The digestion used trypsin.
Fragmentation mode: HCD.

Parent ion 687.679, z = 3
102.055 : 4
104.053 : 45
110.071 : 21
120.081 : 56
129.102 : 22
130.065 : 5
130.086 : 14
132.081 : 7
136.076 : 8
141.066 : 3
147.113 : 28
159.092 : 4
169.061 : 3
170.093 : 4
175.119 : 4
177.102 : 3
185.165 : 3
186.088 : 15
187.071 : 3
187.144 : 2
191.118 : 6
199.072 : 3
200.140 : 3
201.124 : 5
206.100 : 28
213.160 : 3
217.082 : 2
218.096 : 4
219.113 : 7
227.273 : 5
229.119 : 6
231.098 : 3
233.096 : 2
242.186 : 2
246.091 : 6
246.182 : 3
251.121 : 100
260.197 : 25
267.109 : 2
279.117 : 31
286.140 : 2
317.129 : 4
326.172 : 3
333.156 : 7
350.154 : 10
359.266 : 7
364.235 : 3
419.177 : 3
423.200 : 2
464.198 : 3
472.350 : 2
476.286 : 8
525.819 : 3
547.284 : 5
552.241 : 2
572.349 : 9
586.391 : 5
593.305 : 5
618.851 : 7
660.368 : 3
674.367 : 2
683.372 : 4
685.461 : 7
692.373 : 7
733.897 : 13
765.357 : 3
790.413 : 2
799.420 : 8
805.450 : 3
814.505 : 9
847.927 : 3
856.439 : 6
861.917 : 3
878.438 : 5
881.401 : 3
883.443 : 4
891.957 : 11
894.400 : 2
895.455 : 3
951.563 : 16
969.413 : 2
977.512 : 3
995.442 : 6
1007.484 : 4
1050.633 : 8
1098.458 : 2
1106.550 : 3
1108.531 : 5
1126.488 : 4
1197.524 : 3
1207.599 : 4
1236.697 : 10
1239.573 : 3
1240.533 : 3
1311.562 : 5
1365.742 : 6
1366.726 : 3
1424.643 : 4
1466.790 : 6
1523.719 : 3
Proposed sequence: MFANMTEGEVHEVNIVLK
ID confidence: confident
Modified residues: none
Molecular formula: C90H145N23O28S2
Share of listed intensity explained: 74%
Bond coverage: 15 of 17
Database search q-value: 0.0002
Measured neutral mass: 2060.015 Da
Peak assignments:
ion	m/z
imm E	102.055
imm M	104.053
imm H	110.071
imm F	120.081
y1-H2O	129.102
y1-NH3	130.086
y1	147.113
internal EG-H2O	169.061
internal IV-CO	185.165
internal AN	186.088
internal EG	187.071
internal FA-CO	191.118
internal EV-CO	201.124
internal IV	213.160
internal NM-CO	218.096
internal FA	219.113
internal EV	229.119
internal TE	231.098
internal MT	233.096
y2-H2O	242.186
internal NM	246.091
a2	251.121
y2	260.197
internal HE	267.109
b2	279.117
internal GEV	286.140
internal ANM	317.129
internal FAN	333.156
b3	350.154
y3	359.266
internal GEVH	423.200
b4	464.198
y4	472.350
y8++	476.286
y9++	525.819
y5	586.391
y11++	618.851
y12-H2O++	674.367
y12++	683.372
y6	685.461
y13++	733.897
y14-H2O++	790.413
y14++	799.420
y7	814.505
y15-NH3++	847.927
y15++	856.439
y16-NH3++	883.443
y16++	891.957
y8	951.563
y9	1050.633
y11	1236.697
y12	1365.742
y13	1466.790